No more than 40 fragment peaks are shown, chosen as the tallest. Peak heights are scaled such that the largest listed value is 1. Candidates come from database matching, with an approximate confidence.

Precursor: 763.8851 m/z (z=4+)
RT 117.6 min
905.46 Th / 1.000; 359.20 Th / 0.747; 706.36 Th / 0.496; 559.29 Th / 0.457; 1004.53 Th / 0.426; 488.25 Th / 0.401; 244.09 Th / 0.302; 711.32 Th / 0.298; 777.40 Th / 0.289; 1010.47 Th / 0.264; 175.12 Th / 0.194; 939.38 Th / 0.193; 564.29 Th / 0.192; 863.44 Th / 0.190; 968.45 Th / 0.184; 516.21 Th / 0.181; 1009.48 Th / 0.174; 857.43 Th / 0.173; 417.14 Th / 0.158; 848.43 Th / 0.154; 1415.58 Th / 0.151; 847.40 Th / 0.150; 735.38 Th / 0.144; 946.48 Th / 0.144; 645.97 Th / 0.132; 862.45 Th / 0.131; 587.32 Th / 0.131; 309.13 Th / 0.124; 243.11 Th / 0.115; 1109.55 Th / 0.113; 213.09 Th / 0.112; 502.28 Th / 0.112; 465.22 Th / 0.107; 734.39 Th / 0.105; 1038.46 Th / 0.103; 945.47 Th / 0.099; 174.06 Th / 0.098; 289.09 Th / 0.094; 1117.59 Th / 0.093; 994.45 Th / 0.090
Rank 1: NH(+57.02)GVVM(+15.99)PDANKENTLNQLVGAAFGAAGQR
P(correct): 0.65
Competing matches: (+57.02)-NHGVVM(+15.99)PDANKENTLNQLVGAAFGAAGQR 0.10
Annotated peaks, assuming the first: 175.12 y1+; 213.09 int. PD; 243.11 int. NQ; 244.09 int. EN; 309.13 b2+; 465.22 b4+; 502.28 y5+; 559.29 y6+; 564.29 b5+; 645.97 b17+++; 706.36 y7+; 711.32 b6+; 777.40 y8+; 847.40 b15++; 848.43 y9+; 863.44 y25+++; 905.46 y10+; 968.45 b17++; 994.45 b9+; 1004.53 y11+

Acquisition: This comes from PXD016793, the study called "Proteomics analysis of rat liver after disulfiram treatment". The sample material stems from Rattus norvegicus. Sample details: strain: Sprague-Dawley; material: liver; treatment: none (standard diet alone); dose: 0 mg/kg body weight; medium: standard diet; time: 12 weeks. Proteins were proteolysed with trypsin. Spectra were recorded on Q Exactive using HCD fragmentation.